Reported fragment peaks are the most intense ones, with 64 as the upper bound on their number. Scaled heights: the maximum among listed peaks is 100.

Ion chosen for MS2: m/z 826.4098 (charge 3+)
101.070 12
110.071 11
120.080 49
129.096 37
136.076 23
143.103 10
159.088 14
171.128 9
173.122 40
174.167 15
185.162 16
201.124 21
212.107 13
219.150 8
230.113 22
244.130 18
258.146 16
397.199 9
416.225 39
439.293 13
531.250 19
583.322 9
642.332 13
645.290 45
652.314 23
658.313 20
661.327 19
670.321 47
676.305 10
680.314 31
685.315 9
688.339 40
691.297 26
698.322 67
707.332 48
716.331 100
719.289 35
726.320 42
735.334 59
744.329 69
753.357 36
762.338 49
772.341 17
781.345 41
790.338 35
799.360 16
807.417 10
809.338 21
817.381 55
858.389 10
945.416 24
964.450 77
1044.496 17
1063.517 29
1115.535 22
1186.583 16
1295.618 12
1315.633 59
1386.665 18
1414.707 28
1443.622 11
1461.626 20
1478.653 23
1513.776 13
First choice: SLGISPFHEFAEVVFTANDSGPR 0.99
Chemical formula: C112H165N29O35; Precursor error: +2.1 ppm; Cleavages seen: 12 of 22; Neutral mass: 2476.208 Da
What each peak is: 416.225 y4, 531.250 y5, 645.290 y6, 716.331 y7, 817.381 y8, 964.450 y9, 1063.517 y10, 201.124 b2, 258.146 b3, 1115.535 b10, 1186.583 b11, 1315.633 b12, 658.313 b12++, 1414.707 b13, 1513.776 b14, 698.322 y7-H2O, 799.360 y8-H2O, 110.071 imm H, 120.080 imm F

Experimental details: The protease here was trypsin.